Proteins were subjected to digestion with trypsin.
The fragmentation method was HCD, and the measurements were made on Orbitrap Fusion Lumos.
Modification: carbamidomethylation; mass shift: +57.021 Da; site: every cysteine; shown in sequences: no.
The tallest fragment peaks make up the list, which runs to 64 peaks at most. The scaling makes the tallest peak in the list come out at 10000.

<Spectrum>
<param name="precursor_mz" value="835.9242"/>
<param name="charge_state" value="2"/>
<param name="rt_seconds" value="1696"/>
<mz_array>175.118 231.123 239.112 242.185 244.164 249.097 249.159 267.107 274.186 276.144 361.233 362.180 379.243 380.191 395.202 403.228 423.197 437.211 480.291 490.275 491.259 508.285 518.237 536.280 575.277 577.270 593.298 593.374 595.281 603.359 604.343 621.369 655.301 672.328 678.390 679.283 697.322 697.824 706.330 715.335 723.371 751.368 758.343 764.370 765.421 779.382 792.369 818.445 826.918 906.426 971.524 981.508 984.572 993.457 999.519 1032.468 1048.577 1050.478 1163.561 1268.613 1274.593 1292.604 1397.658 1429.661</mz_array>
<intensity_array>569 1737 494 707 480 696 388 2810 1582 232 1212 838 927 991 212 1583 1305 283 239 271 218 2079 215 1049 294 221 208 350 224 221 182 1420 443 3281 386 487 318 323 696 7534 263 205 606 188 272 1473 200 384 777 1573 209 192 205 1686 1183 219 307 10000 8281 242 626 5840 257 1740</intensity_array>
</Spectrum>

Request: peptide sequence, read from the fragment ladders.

Neutral precursor mass: 1669.834 Da, from m/z 835.9242 at charge 2+.

y ions read from the C-terminal end; the starting point is water plus a proton (19.018):
y1 175.118: +156.100 = R
y2 274.186: +99.068 = V
y3 403.228: +129.042 = E
y5 575.277: +172.049 = a gap, perhaps D + G
y6 672.328: +97.051 = P
y8 906.426: +234.098 = a gap, perhaps A + Y, or F + S, or H + P
y9 993.457: +87.031 = S
y10 1050.478: +57.021 = G
y11 1163.561: +113.083 = L/I
y12 1292.604: +129.043 = E
y13 1429.661: +137.057 = H
Gap between the last y ion and the whole peptide (MH+): 241.18 = a gap, perhaps K + L/I

b ions, from the N-terminus, starting at a proton (1.007):
b2 242.185: +241.178 = a gap, perhaps K + L/I
b3 379.243: +137.058 = H
b4 508.285: +129.042 = E
b5 621.369: +113.084 = L/I
b6 678.390: +57.021 = G
b7 765.421: +87.031 = S
b9 999.519: +234.098 = a gap, perhaps A + Y, or F + S, or H + P
b 1268.613: +269.094 = a gap (residues unknown)
b 1397.658: +129.045 = E
How far from the last b ion to MH+ minus water? 255.17 = a gap, perhaps R + V

Putting the steps together: <241.178>HELGS<234.098>P<172.049>EVR. This is not a full sequence. L stands for leucine or isoleucine, which have the same mass.

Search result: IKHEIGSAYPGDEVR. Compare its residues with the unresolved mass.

241.178 = IK (calculated 241.179)
234.098 = AY (calculated 234.100)
172.049 = GD (calculated 172.048)
Peptide mass: 1669.842 Da (calculated).

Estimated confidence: secure, 99%
Labelled peaks: 175.118 y1 | 239.112 HE-CO internal | 242.185 b2 | 249.097 HE-H2O internal | 267.107 HE internal | 274.186 y2 | 361.233 b3-H2O | 362.180 HEI-H2O internal | 379.243 b3 | 380.191 HEI internal | 395.202 KHE internal | 403.228 y3 | 437.211 HEIG internal | 480.291 a4 | 490.275 b4-H2O | 491.259 b4-NH3 | 508.285 b4 | 575.277 y5 | 593.374 a5 | 603.359 b5-H2O | 604.343 b5-NH3 | 621.369 b5 | 655.301 y6-NH3 | 672.328 y6 | 678.390 b6 | 706.330 y13-H2O++ | 715.335 y13++ | 765.421 b7 | 779.382 y14++ | 818.445 b8-H2O | 826.918 precursor-H2O++ | 906.426 y8 | 971.524 a9 | 981.508 b9-H2O | 993.457 y9 | 999.519 b9 | 1032.468 y10-H2O | 1050.478 y10 | 1163.561 y11 | 1268.613 b12 | 1274.593 y12-H2O | 1292.604 y12 | 1397.658 b13 | 1429.661 y13